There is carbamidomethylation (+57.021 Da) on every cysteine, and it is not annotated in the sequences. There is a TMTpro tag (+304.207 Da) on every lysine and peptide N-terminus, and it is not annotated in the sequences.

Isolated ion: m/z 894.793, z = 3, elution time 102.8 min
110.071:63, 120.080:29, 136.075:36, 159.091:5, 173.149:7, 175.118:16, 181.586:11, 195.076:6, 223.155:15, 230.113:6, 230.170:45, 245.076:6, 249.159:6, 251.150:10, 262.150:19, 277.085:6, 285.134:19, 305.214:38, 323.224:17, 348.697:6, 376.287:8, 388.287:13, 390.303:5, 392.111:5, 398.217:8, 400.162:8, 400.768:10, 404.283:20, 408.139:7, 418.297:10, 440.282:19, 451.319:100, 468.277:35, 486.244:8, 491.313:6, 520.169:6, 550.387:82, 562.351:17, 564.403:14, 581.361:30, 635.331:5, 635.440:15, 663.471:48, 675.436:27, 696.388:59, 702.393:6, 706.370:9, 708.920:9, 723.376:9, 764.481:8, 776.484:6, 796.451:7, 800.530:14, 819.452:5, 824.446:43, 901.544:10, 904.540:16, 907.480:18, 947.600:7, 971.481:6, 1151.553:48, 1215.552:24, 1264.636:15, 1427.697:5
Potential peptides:
#1 YLDQM[+15.9949]EDLYEDFHIVK	firm, 99%
Elemental formula: C110[13C]14H186N22[15N]4O37S
Share of listed intensity explained: 69%
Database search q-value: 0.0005
Source protein: ATPase GET3 (Get3, O54984)
Residues whose order the peaks leave open: E6-D7, L8-D11
Annotated peaks:
110.071:63 Imm-H, 120.080:29 Imm-F, 136.075:36 Imm-Y, 159.091:5 ?, 173.149:7 ?, 175.118:16 ?, 181.586:11 ?, 195.076:6 ?, 223.155:15 internal HI-28, 230.113:6 ?, 230.170:45 ?, 245.076:6 internal ED, 249.159:6 ?, 251.150:10 internal HI, 262.150:19 ?, 277.085:6 internal M[+15.9949]E, 285.134:19 internal FH, 305.214:38 intact tag, 323.224:17 ?, 348.697:6 ?, 376.287:8 ?, 388.287:13 ?, 390.303:5 ?, 392.111:5 internal M[+15.9949]ED, 398.217:8 internal FHI, 400.162:8 internal DFH, 400.768:10 y4(2+), 404.283:20 ?, 408.139:7 internal YED, 418.297:10 ?, 440.282:19 a1, 451.319:100 y1, 468.277:35 b1, 486.244:8 ?, 491.313:6 ?, 520.169:6 internal DQM[+15.9949]E, 550.387:82 y2, 562.351:17 ?, 564.403:14 ?, 581.361:30 b2, 635.331:5 ?, 635.440:15 ?, 663.471:48 y3, 675.436:27 ?, 696.388:59 b3, 702.393:6 ?, 706.370:9 ?, 708.920:9 ?, 723.376:9 ?, 764.481:8 ?, 776.484:6 ?, 796.451:7 a4, 800.530:14 y4, 819.452:5 ?, 824.446:43 b4, 901.544:10 ?, 904.540:16 ?, 907.480:18 b5-64, 947.600:7 y5, 971.481:6 b5, 1151.553:48 b7-64, 1215.552:24 b7, 1264.636:15 b8-64, 1427.697:5 b9-64
Probable second peptide in the scan: VSALTQMESACVSIHEALK (3+), giving b2 491.313, b3 562.351, y2 564.403, y3 635.440, b4 675.436, y4 764.481, b5 776.484, y5 901.544, b6 904.540

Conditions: Origin (species): Mus musculus. Recorded for this sample: material: chondrocytes; extract: total protein (unenriched); fraction: 09. Digestion: trypsin. Acquisition instrument: Orbitrap Fusion Lumos.